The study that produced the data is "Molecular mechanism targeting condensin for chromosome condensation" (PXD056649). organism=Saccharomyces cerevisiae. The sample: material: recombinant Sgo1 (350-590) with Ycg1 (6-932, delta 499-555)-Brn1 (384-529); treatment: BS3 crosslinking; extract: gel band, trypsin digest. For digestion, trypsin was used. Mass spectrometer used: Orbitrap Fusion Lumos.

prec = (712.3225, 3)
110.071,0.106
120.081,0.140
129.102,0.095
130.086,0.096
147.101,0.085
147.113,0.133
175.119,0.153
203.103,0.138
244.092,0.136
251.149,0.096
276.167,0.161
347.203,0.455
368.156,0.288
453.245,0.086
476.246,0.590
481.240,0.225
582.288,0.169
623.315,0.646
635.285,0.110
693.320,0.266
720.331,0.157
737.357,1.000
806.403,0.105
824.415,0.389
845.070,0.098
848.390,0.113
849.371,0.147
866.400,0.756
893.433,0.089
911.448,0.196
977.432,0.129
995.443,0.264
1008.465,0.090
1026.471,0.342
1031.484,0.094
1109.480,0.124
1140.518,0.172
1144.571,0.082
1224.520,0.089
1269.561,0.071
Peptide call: TEHLTELSDNEENFEATR (confidence 99%)
Matched intensity: 92%
Backbone bonds with an ion: 14 of 17
Ion assignments:
110.07	imm. H
120.08	imm. F
175.12	y1
203.10	a2
244.09	int. NE
251.15	int. HL
276.17	y2
347.20	y3
368.16	b3
453.25	a4
476.25	y4
481.24	b4
582.29	b5
623.32	y5
635.29	b11++
693.32	b6-H2O
720.33	y6-NH3
737.36	y6
806.40	b7-H2O
824.42	b7
848.39	y7-H2O
849.37	y7-NH3
866.40	y7
893.43	b8-H2O
911.45	b8
977.43	y8-H2O
995.44	y8
1008.47	b9-H2O
1026.47	b9
1109.48	y9
1140.52	b10
1224.52	y10
1269.56	b11